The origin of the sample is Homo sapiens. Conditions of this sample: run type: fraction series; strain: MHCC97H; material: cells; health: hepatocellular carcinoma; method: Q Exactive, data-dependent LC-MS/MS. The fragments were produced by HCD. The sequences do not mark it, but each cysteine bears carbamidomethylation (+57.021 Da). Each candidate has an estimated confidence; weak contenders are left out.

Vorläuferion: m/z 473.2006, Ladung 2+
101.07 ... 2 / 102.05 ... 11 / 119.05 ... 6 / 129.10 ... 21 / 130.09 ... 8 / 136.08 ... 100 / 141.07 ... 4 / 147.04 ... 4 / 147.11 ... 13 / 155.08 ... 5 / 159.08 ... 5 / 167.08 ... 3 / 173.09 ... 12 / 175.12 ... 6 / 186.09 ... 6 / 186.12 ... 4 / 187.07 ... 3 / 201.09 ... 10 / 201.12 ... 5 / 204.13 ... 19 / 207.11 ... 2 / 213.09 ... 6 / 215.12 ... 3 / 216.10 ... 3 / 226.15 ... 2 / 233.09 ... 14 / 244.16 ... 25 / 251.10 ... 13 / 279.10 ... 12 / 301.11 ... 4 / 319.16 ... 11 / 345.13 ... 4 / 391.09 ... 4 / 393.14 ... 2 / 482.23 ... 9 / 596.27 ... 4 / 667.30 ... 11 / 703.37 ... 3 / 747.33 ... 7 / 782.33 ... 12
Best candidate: YDANYDGK [secure]
Mods: none | Molecular formula: C41H56N10O16 | Theoretical neutral mass: 944.3876 Da | Bonds covered: 7 of 7 | Protein match: Microtubule-associated protein RP/EB family member 2 (MAPRE2, Q15555) | Location: 158-165 | Measured neutral mass: 944.387 Da
What each peak is:
ion	m/z
y1 +K	147.11
y2 +G	204.13
y3 +D	319.16
y4 +Y	482.23
y5 +N	596.27
y6 +A	667.30
y7 +D	782.33
b2 +YD	279.10
y1-H2O	129.10
y1-NH3	130.09
y2-H2O	186.12
a2	251.10
int(DA-CO)	159.08
int(AN)	186.09
int(DA)	187.07
int(DAN)	301.11
int(NYD)	393.14
imm Y	136.08